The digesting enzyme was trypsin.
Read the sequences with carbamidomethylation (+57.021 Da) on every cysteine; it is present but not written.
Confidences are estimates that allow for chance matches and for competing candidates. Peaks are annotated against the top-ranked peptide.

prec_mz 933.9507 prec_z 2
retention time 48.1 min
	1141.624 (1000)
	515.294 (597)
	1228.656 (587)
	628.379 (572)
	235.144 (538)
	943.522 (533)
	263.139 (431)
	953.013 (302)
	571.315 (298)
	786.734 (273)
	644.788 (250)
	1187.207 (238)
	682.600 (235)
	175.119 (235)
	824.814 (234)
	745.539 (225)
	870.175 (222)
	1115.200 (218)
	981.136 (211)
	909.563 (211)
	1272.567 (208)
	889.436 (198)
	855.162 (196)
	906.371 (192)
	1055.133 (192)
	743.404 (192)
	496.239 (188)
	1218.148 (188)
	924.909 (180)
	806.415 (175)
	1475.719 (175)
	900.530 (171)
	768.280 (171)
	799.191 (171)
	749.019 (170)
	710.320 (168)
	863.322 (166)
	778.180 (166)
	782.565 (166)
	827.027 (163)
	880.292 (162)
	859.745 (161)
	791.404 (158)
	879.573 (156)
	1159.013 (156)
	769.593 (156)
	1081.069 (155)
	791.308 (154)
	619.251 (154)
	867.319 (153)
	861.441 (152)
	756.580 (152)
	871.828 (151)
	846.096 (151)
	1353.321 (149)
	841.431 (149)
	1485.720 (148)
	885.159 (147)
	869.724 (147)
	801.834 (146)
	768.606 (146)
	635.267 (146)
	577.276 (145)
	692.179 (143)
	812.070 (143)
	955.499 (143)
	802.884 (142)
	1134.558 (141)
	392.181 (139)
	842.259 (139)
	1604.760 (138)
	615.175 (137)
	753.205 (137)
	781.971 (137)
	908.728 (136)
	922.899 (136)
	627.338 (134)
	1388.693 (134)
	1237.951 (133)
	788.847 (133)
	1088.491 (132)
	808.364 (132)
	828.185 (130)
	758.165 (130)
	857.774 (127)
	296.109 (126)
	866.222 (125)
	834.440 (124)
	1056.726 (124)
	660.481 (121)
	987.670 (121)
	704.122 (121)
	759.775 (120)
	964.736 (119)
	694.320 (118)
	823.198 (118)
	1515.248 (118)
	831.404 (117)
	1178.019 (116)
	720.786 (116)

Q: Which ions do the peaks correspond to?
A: y1 175.119, a2 235.144, b2 263.139, b3 392.181, y5 515.294, y11^2+ 571.315, PTSLDL internal 627.338, y6 628.379, y7 743.404, y15^2+ 802.884, b8-H2O 906.371, y9 943.522, y11 1141.624, y12 1228.656, y13 1388.693, y14 1475.719, y15 1604.760

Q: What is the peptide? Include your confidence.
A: YVESCSPTSLDLPTAAR
How sure: near certain, 99%

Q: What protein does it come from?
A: Phospholipase/carboxylesterase (TGME49_254690, S8FDB7), residues 412 to 428.

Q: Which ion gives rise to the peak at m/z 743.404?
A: m/z 743.404 is due to y7, that is, the last 7 residues (DLPTAAR), charge 1+.